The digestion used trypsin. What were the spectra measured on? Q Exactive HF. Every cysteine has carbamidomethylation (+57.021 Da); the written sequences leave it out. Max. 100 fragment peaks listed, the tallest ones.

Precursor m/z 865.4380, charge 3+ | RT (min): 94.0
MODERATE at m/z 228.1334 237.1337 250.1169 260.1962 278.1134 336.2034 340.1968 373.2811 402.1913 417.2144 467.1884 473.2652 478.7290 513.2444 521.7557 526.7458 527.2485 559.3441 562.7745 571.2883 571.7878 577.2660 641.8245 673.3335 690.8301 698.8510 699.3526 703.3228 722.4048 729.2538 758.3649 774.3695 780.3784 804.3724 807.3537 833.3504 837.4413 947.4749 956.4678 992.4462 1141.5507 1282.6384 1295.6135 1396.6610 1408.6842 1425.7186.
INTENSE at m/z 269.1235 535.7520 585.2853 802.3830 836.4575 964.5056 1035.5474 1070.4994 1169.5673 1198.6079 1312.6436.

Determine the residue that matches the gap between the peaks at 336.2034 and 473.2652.
A residue mass of 137.0589, that of histidine (H), matches the observed gap of 137.0618.

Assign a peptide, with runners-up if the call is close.
VHVHAEEPGNVLNYAQNYGELIK, probability 99%

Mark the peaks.
228.13 -> b4-H2O²⁺ | 237.13 -> b2 | 250.12 -> int NY-CO | 260.20 -> y2 | 269.12 -> int PGN | 278.11 -> int NY | 336.20 -> b3 | 373.28 -> y3 | 467.19 -> int HAEE | 473.27 -> b4 | 478.73 -> b9²⁺ | 526.75 -> b10-H2O²⁺ | 527.25 -> b10-NH3²⁺ | 535.75 -> b10²⁺ | 559.34 -> y5 | 585.29 -> b11²⁺ | 641.82 -> b12²⁺ | 673.33 -> b6 | 698.85 -> b13²⁺ | 699.35 -> b13²⁺ M+1 | 722.40 -> y6 | 780.38 -> b14²⁺ | 802.38 -> b7 | 836.46 -> y7 | 947.47 -> y8-NH3 | 956.47 -> b9 | 964.51 -> y8 | 1035.55 -> y9 | 1070.50 -> b10 | 1169.57 -> b11 | 1198.61 -> y10 | 1282.64 -> b12 | 1295.61 -> y11-NH3 | 1312.64 -> y11 | 1408.68 -> y12-NH3 | 1425.72 -> y12

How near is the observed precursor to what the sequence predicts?
Computed m/z 865.4381, giving -0.1 ppm error.

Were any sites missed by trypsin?
No site was missed.

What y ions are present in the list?
y2, y3, y5, y6, y7, y8, y9, y10, y11 and y12.